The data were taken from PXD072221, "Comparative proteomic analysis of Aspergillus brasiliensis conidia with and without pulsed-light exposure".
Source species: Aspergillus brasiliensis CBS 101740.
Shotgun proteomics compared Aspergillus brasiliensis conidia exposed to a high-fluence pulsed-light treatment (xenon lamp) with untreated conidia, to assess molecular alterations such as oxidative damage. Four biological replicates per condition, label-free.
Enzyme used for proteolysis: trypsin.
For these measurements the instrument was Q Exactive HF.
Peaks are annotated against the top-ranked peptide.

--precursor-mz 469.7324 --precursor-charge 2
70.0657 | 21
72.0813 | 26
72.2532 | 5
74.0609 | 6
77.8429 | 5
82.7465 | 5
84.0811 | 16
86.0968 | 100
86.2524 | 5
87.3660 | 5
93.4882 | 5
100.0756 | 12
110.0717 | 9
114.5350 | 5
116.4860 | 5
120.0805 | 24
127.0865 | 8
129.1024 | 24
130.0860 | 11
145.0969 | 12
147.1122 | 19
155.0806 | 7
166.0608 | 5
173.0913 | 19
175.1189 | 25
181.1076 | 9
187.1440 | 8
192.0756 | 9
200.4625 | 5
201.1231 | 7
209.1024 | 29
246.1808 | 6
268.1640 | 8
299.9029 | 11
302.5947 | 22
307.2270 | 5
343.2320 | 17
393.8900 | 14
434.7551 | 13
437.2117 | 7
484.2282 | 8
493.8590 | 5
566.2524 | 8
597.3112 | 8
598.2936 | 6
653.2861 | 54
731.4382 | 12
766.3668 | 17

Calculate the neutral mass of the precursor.
(m/z − 1.00728) × 2 = 937.450 Da.

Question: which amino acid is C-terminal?
It is arginine (R).

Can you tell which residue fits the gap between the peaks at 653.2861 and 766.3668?
Spacing 113.0807 -> leucine or isoleucine (L/I), residue mass 113.0841.

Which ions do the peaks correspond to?
T immonium (74.0609) | L/I immonium (86.0968) | F immonium (120.0805) | a2 (145.0969) | b2-H2O (155.0806) | b2 (173.0913) | y1 (175.1189) | int IS (201.1231) | b3-H2O (268.1640) | y3 (437.2117) | y4 (566.2524) | y5 (653.2861) | y6 (766.3668)

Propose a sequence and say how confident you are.
1. ATISEFDR	99%
Another precursor seems to contribute: AHFQLPVK, charge 2, m/z 470.27; its peaks: y1 (147.1122) | b2 (209.1024) | y2 (246.1808) | y3 (343.2320) | b4 (484.2282) | b5 (597.3112) | y6 (731.4382)